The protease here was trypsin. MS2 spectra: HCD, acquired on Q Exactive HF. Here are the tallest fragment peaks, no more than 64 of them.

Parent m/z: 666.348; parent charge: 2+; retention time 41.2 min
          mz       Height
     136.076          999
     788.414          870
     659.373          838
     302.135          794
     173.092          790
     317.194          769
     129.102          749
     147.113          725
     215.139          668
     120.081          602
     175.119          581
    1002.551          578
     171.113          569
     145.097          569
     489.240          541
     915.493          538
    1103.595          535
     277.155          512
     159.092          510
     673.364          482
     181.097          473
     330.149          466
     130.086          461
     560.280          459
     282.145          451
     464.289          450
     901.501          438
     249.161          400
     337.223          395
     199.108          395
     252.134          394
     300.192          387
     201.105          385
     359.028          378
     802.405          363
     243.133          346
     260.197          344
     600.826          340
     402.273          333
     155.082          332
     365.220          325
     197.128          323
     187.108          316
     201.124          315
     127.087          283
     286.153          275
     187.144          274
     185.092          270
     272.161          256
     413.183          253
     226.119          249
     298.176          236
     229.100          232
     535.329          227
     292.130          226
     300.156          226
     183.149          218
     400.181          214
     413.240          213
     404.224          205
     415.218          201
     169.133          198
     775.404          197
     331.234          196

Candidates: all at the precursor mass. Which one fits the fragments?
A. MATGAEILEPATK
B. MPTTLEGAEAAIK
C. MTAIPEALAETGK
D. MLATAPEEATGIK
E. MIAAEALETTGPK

Choose B, MPTTLEGAEAAIK. Matching b and y ions: 2 for A, 12 for B, 3 for C, 4 for D and 2 for E.

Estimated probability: 99%
Interpreted peaks: 129.102: y1-H2O | 130.086: y1-NH3 | 147.113: y1 | 201.105: a2 | 229.100: b2 | 260.197: y2 | 282.145: PTT-H2O internal | 300.156: PTT internal | 330.149: b3 | 331.234: y3 | 402.273: y4 | 413.183: b4-H2O | 413.240: PTTL internal | 600.826: y12^2 | 659.373: y7 | 788.414: y8 | 901.501: y9 | 1002.551: y10 | 1103.595: y11